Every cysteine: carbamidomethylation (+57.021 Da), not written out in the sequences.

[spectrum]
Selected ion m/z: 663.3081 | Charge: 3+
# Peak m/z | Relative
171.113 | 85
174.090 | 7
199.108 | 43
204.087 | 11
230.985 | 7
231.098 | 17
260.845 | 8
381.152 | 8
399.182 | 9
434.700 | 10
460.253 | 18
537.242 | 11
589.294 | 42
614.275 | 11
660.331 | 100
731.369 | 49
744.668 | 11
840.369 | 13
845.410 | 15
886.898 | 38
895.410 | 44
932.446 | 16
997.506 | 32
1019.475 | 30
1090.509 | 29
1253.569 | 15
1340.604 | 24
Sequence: TPPSQHSYASSNAAERTPS
How sure: 99%
Modifications: none | Precursor mass error: -0.3 ppm | Bond coverage: 11 of 18 | Source protein: Neurogenic locus notch homolog protein 2 (Notch2, O35516) | Residues the ladder does not order: T1-P2, P3-H6, R16-S19
Matched peaks:
460.253: y4
589.294: y5
660.331: y6
731.369: y7
845.410: y8
932.446: y9
1019.475: y10
1090.509: y11
1253.569: y12
1340.604: y13
895.410: y17++
199.108: b2
537.242: y11-NH3++
886.898: y17-NH3++
171.113: a2

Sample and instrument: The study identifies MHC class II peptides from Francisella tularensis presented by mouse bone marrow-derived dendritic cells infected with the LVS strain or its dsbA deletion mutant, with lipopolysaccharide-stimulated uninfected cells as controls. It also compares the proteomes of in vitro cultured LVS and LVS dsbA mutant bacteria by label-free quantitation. MHC-II (I-Ab) complexes were immunoprecipitated with Y-3P antibody, acid-eluted and cleaned by SCX and C18 solid-phase extraction. Bacterial pellets were lysed in SDC and digested with Lys-C/trypsin. Nano-LC C18 reversed phase with positive-mode HCD DDA on a Q Exactive. Take into account that no protease digestion was applied to these peptides. The mass spectrometer was Q Exactive.